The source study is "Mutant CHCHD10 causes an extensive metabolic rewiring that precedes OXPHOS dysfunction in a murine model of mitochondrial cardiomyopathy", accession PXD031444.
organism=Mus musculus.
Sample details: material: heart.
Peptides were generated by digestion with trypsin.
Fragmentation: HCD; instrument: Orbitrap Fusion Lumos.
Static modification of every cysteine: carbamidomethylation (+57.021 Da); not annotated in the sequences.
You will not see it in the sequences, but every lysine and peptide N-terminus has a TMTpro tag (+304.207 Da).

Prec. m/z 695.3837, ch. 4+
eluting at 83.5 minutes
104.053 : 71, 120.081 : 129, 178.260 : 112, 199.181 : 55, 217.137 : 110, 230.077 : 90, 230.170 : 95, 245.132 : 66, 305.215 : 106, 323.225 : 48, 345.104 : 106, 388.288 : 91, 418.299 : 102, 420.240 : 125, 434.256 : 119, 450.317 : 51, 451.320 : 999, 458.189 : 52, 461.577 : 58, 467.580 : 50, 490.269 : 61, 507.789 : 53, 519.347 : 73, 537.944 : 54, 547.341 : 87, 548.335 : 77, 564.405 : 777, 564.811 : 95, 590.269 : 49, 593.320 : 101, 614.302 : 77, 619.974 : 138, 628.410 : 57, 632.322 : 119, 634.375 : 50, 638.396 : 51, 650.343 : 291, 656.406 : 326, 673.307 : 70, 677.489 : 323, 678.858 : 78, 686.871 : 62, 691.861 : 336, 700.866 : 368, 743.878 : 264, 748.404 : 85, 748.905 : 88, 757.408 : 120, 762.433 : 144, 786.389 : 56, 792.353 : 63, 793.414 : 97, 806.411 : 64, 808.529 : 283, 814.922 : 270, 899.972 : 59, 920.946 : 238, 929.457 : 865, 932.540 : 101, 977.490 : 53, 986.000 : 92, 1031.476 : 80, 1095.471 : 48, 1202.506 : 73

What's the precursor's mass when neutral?
First m/z − 1.00728, then × 4: 2777.506 Da.

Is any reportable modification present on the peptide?
No, none.

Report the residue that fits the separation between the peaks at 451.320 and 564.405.
Subtraction gives 113.085, which matches the residue mass of leucine or isoleucine (L/I) (113.084).

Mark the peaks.
y1 +K 451.320 | y2 +I 564.405 | y3 +L 677.489 | y4 +M 808.529 | b1 +I 418.299 | b2 +T 519.347 | b3 +H 656.406 | b5 2+ +PN 434.256 | b6 2+ +F 507.789 | b7 2+ +N 564.811 | b8 2+ +G 593.320 | b9 2+ +N 650.343 | b10 2+ +T 700.866 | b11 2+ +L 757.408 | b12 2+ +D 814.922 | b14 2+ +ND 929.457 | b15 2+ +I 986.000 | b3-H2O 638.396 | b10-H2O 2+ 691.861 | b11-H2O 2+ 748.404 | b12-NH3 2+ 806.411 | b14-NH3 2+ 920.946 | b15-NH3 2+ 977.490 | a3 628.410 | IM-CO internal 217.137 | DN internal 230.077 | IM internal 245.132 | DND internal 345.104 | LDND internal 458.189 | immonium M 104.053 | immonium F 120.081 | cleaved tag 305.215 | b11-H2O 2+ iso1 748.905

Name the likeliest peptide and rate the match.
ITHPNFNGNTLDNDIMLIK
Confidence: almost certain
Also possible: none

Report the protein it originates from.
Trypsin (P00761, Sus scrofa), residues 79 to 97.

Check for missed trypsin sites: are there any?
None.